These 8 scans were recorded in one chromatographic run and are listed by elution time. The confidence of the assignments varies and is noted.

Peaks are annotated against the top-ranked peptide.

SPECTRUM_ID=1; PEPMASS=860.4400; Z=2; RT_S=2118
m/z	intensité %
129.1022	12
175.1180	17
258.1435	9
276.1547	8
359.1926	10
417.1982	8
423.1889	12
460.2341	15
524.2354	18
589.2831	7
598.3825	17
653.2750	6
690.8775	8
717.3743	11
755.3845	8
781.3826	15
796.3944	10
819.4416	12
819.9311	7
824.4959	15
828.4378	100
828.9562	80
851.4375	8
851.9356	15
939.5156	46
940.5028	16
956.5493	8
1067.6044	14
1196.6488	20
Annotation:
y2 +EK: 276.1547
y3 +M[Oxidation]: 423.1889
y4 +T: 524.2354
y5 +E: 653.2750
y6 +K: 781.3826
b6: 598.3825
b8 +PE: 824.4959
b9 +D: 939.5156
b10 +K: 1067.6044
b11 +E: 1196.6488
y1-H2O: 129.1022
y2-H2O: 258.1435
y3-CH4SO: 359.1926
y5-CH4SO: 589.2831
y6-CH4SO: 717.3743
precursor-CH4SO++: 828.4378
precursor-H2O++: 851.4375
precursor-NH3++: 851.9356
First choice: LGGK[Trimethyl]LSPEDKETM[Oxidation]EK 0.80

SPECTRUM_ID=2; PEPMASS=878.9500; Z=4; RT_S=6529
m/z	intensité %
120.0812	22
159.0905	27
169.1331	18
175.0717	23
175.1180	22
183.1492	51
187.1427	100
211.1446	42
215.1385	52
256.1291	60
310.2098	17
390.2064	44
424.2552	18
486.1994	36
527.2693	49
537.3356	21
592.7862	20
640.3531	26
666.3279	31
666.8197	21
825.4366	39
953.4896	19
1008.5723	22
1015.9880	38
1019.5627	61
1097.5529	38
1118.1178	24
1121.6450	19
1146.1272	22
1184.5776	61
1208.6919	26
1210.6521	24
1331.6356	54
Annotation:
y1 +R: 175.1180
y4 +SGA: 390.2064
y5 +H: 527.2693
y6 +L: 640.3531
y8 +GQ: 825.4366
y9 +Q: 953.4896
y11 +GS: 1097.5529
y12 +S: 1184.5776
y12++: 592.7862
y13 +F: 1331.6356
y13++: 666.3279
y19++: 1015.9880
b2 +SS: 175.0717
b3-H2O: 256.1291
internal PI-CO: 183.1492
internal TL-CO: 187.1427
internal PI: 211.1446
internal TL: 215.1385
internal PIVN: 424.2552
internal PSWD: 486.1994
F immonium: 120.0812
W immonium: 159.0905
First choice: SSVPIVNLKDEVLSPSWDTLFSGSQGQLHSGAR at M+1 0.80; alternatively SSVPIVN[Deamidated]LKDEVLSPSWDTLFSGSQGQLHSGAR 0.05
The extra dalton could be deamidation or an isotope peak.

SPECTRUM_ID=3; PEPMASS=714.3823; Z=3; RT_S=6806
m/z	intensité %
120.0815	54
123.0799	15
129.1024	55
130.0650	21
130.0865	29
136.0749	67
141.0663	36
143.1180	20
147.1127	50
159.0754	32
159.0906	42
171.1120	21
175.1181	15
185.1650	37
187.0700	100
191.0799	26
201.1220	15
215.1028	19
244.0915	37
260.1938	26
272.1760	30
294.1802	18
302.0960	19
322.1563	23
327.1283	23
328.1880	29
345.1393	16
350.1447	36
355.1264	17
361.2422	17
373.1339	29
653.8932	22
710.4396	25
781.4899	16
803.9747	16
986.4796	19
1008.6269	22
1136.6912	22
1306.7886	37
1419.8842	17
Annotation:
y1 +K: 147.1127
y2 +L: 260.1938
y3 +T: 361.2422
y6 +H[Carbamidomethyl]LL: 781.4899
y8 +NL: 1008.6269
y9 +Q: 1136.6912
y11 +GL: 1306.7886
y11++: 653.8932
y12 +L: 1419.8842
y12++: 710.4396
b2 +AD: 187.0700
b3 +G: 244.0915
b4 +E: 373.1339
y1-H2O: 129.1024
y1-NH3: 130.0865
b4-H2O: 355.1264
a2: 159.0754
a4: 345.1393
internal LG-CO: 143.1180
internal LG: 171.1120
internal DGE: 302.0960
Y immonium: 136.0749
W immonium: 159.0906
First choice: ADGEYWLGLQNLH[Carbamidomethyl]LLTLK 0.70

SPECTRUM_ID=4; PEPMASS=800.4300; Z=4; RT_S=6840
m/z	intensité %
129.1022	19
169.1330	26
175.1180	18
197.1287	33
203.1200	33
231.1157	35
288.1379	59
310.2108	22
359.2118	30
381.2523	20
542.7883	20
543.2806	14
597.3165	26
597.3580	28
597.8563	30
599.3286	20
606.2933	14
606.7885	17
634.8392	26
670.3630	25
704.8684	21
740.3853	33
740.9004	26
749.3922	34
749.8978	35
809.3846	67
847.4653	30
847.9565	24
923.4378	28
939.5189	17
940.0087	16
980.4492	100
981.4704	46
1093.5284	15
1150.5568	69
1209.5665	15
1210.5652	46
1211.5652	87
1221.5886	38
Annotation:
y1 +R: 175.1180
y4 +QFF: 597.3165
y6 +PD: 809.3846
y7 +N: 923.4378
y8 +G: 980.4492
y9 +L: 1093.5284
y10 +G: 1150.5568
y11 +A: 1221.5886
b10++: 542.7883
b11++ +L: 599.3286
b12++ +A: 634.8392
b13++ +A: 670.3630
b15++ +SA: 749.3922
b17++ +PV: 847.4653
b19++ +IA: 939.5189
b14-H2O++: 704.8684
b15-H2O++: 740.3853
internal PV-CO: 169.1330
internal PV: 197.1287
internal PVI: 310.2108
b15++ isotope: 749.8978
First choice: M[Oxidation]KYPHLVAGALAASAPVIAVAGLGNPDQFFR at M+1 0.85; alternatively MKYP[Oxidation]HLVAGALAASAPVIAVAGLGNPDQFFR at M+1 0.15
Localization is not certain.

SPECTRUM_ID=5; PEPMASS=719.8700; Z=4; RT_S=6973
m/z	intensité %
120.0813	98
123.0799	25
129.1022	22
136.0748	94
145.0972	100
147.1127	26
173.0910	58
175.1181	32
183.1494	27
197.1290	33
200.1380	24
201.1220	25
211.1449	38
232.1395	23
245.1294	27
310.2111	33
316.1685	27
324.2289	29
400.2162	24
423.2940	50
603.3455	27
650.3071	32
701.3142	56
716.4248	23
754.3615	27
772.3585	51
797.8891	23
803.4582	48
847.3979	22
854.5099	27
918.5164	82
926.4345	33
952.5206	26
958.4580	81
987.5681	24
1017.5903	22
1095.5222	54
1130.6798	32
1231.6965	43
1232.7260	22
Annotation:
y1 +R: 175.1181
y2 +G: 232.1395
y6: 701.3142
y7 +A: 772.3585
y9 +SV: 958.4580
y10 +H: 1095.5222
y14++: 754.3615
y15++ +S: 797.8891
y16++ +V: 847.3979
b2 +TA: 173.0910
b4 +NL: 400.2162
b10-H2O: 952.5206
a2: 145.0972
First choice: TANLLAEGLSLVVSPDSIHSVAPENEGR at M+1 0.85

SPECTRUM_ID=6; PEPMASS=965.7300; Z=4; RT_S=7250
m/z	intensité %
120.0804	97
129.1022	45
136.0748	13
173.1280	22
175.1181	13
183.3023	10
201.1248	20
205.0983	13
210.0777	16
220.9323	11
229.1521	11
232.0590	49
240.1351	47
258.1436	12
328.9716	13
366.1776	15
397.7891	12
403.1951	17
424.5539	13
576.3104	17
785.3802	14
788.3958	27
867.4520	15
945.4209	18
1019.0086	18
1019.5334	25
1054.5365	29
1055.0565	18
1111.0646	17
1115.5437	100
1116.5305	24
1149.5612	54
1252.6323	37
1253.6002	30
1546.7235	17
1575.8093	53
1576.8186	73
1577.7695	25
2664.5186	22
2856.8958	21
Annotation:
y1 +R: 175.1181
y7: 785.3802
y8 +C[Carbamidomethyl]: 945.4209
y10 +GL: 1115.5437
y14: 1575.8093
y14++: 788.3958
y18++: 1019.0086
y19++ +A: 1054.5365
y20++ +I: 1111.0646
b2 +LS: 201.1248
b3 +G: 258.1436
b11: 1149.5612
b3-H2O: 240.1351
a2: 173.1280
internal GF: 205.0983
internal HID: 366.1776
internal PSFA: 403.1951
internal PLHID: 576.3104
F immonium: 120.0804
y14 isotope: 1576.8186
First choice: LSGDSNPLHIDPSFASIAGFEKPILHGLC[Carbamidomethyl]TFGFSAR at M+1 0.85; alternatively LSGDSN[Deamidated]PLHIDPSFASIAGFEKPILHGLC[Carbamidomethyl]TFGFSAR 0.05
The extra dalton could be deamidation or an isotope peak.

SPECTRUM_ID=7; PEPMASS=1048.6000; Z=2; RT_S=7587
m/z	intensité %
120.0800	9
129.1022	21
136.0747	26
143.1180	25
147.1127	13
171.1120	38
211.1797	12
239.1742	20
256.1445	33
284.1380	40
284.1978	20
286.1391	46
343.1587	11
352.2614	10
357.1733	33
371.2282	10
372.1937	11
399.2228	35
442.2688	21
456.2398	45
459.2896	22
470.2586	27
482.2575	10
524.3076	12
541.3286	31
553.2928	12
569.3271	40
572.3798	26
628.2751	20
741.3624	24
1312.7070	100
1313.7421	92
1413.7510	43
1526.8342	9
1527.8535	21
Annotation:
y1 +K: 147.1127
y4 +QLA: 459.2896
y5 +L: 572.3798
y12: 1312.7070
y13 +T: 1413.7510
y14 +L: 1526.8342
b2 +AV: 171.1120
b3 +L: 284.1978
b4 +D: 399.2228
b5 +G: 456.2398
b6 +L: 569.3271
y1-H2O: 129.1022
y4-NH3: 442.2688
a2: 143.1180
a4: 371.2282
a6: 541.3286
internal LDG: 286.1391
internal PAEC[Carbamidomethyl]GL: 628.2751
First choice: AVLDGLLTPAEC[Carbamidomethyl]GLLLQLAK at M+1 0.99

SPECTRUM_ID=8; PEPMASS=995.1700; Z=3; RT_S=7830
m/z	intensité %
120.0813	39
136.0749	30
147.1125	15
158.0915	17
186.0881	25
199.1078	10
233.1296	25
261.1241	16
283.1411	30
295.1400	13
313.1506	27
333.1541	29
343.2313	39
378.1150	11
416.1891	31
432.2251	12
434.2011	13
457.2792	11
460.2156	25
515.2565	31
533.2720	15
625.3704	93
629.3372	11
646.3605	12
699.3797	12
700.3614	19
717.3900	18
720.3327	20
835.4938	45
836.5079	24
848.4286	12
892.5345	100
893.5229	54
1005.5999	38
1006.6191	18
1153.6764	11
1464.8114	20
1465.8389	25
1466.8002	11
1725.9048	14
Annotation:
y1 +K: 147.1125
y3 +PV: 343.2313
y4 +N: 457.2792
y6 +PA: 625.3704
y8 +PL: 835.4938
y9 +G: 892.5345
y10 +L: 1005.5999
y14: 1464.8114
b2 +NA: 186.0881
b3 +F: 333.1541
b4 +T: 434.2011
b5 +V: 533.2720
b6 +L: 646.3605
b7 +A: 717.3900
b8 +M: 848.4286
b4-H2O: 416.1891
b5-H2O: 515.2565
b6-NH3: 629.3372
b7-H2O: 699.3797
b7-NH3: 700.3614
a2: 158.0915
internal PT: 199.1078
internal YP-CO: 233.1296
internal YP: 261.1241
internal PAN: 283.1411
internal PTN-H2O: 295.1400
internal PTN: 313.1506
internal MMD: 378.1150
internal NFLG: 432.2251
internal PTNF: 460.2156
internal PYPTNF: 720.3327
F immonium: 120.0813
Y immonium: 136.0749
First choice: NAFTVLAMMDYPYPTNFLGPLPANPVK at M+2 0.98

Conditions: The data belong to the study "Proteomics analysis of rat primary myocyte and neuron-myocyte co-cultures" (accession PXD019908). Sample organism: Rattus norvegicus. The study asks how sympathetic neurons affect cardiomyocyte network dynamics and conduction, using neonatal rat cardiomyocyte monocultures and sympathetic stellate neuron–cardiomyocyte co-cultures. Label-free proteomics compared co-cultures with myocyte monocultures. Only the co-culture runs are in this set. Digestion of the proteins employed trypsin. Which instrument? Q Exactive.